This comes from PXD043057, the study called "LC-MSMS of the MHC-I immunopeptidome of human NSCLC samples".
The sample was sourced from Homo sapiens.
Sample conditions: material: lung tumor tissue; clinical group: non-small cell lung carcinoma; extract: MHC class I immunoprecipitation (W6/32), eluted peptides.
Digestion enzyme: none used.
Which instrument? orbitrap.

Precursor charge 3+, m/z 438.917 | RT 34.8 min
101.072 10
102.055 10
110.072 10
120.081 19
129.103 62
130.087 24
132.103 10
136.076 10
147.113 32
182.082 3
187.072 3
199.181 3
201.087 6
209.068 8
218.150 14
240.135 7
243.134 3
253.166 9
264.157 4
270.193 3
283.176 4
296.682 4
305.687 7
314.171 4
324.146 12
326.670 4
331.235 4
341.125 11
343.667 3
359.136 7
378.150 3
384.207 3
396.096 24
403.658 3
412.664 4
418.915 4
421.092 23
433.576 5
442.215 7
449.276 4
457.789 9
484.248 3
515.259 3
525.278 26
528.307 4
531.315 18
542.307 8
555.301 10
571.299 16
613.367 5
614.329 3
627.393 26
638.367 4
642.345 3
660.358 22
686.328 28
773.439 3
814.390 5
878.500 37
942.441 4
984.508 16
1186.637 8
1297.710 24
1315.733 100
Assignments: 147.113 is y1 +K | 218.150 is y2 +A | 331.235 is y3 +L | 531.315 is y5 +AE | 660.358 is y6 +E | 773.439 is y7 +L | 1186.637 is y10 +RQE | 542.307 is b4 | 984.508 is b8 | 129.103 is y1-H2O | 130.087 is y1-NH3 | 642.345 is y6-H2O | 525.278 is b4-NH3 | 638.367 is b5-NH3 | 384.207 is b6-NH3^2+ | 484.248 is b8-NH3^2+ | 314.171 is LEA internal | 101.072 is Q immonium | 102.055 is E immonium
Peptide call: KRQELEAELAK
Match probability: 98%
Could also be: -
Molecular formula: C56H99N17O19; Calculated monoisotopic mass: 1313.7303 Da; Matched intensity: 35%; Cleavages seen: 7 of 10; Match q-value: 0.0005; Order not shown by the fragments: R2-E4, A7-E8